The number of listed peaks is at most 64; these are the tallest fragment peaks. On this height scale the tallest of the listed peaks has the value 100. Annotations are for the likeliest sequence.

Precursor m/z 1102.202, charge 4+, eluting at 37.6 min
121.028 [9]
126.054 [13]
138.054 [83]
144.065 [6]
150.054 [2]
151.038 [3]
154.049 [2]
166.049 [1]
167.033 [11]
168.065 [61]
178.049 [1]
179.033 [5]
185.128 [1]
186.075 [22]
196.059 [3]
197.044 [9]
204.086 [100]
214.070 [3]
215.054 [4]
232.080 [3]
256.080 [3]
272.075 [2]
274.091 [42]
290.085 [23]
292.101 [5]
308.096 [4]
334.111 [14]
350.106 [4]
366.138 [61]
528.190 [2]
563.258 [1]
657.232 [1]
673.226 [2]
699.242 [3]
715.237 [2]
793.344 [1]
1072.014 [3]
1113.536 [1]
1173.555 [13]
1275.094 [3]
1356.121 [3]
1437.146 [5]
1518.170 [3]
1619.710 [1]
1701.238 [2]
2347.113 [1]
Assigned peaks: none made
Sequences that fit: no reliable match

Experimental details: This sample is of Equus caballus origin. The study compares the protein composition and the site-specific N-glycosylation of four commercial pregnant mare serum gonadotropin (equine chorionic gonadotropin) products by proteomics. Each product is one run, analysed for protein identification and glycopeptides. Sample details: material: pregnant mare serum gonadotropin product; product: company B. Digest: trypsin. Source instrument: Q Exactive.